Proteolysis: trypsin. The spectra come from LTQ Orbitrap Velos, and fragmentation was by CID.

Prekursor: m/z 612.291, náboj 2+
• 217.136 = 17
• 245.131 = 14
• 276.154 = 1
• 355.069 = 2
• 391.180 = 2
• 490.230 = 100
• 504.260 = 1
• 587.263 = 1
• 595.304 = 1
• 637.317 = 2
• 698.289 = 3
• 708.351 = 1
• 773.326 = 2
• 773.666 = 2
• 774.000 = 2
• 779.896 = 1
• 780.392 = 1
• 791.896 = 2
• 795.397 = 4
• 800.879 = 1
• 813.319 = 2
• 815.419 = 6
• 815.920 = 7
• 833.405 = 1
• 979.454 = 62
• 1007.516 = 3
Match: MIPCAAFVDEK
Confidence in the match: 99%
Molecular formula: C54H86N12O16S2
Explained intensity: 83%
Bonds covered: 5 of 10
Measured neutral mass: 1222.567 Da
Residues whose order the peaks leave open: M1-I2, P3-A5, F7-V8, E10-K11
Annotated peaks: y_2 +EK at 276.15, y_3 +D at 391.18, y_5 +FV at 637.32, y_6 +A at 708.35, y_9 +PCA at 979.45, y_9²⁺ at 490.23, b_2 +MI at 245.13, b_6 at 587.26, b_8 +FV at 833.41, a_2 at 217.14